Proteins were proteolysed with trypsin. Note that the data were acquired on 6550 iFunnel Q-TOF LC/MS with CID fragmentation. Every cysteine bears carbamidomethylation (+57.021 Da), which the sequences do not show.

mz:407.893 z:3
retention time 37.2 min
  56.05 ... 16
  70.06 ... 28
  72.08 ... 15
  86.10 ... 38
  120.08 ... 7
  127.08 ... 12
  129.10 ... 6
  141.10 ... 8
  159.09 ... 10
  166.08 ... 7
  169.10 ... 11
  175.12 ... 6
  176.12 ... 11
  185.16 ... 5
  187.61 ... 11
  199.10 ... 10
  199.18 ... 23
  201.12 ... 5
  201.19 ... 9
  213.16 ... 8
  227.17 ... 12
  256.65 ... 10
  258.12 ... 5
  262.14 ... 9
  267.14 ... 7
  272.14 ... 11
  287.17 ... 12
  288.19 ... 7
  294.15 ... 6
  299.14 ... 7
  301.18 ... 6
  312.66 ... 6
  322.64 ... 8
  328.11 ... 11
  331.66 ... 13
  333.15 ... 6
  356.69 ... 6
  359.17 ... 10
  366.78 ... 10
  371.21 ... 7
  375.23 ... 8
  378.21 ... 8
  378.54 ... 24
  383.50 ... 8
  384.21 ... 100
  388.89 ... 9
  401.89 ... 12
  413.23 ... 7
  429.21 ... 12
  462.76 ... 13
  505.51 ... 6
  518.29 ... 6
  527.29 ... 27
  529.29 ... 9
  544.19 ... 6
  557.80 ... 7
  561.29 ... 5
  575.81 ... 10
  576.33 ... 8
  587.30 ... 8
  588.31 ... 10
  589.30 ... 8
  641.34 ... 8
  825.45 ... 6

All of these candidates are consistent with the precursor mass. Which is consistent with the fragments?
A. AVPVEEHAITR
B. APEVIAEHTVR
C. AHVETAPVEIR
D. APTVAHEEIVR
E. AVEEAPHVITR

B, APEVIAEHTVR. In terms of matched b and y ions, the counts are 2 for A, 11 for B, 2 for C, 4 for D and 2 for E.

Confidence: 99%
Labelled peaks:
70.06,imm P
72.08,imm V
86.10,imm L/I
141.10,a2
169.10,b2
175.12,y1
256.65,y4²⁺
312.66,y5-NH3²⁺
356.69,y6²⁺
375.23,y3
384.21,y10³⁺
401.89,prec-H2O³⁺
413.23,y7²⁺
462.76,y8²⁺
518.29,y9-H2O²⁺
527.29,y9²⁺
575.81,y10²⁺
641.34,y5
825.45,y7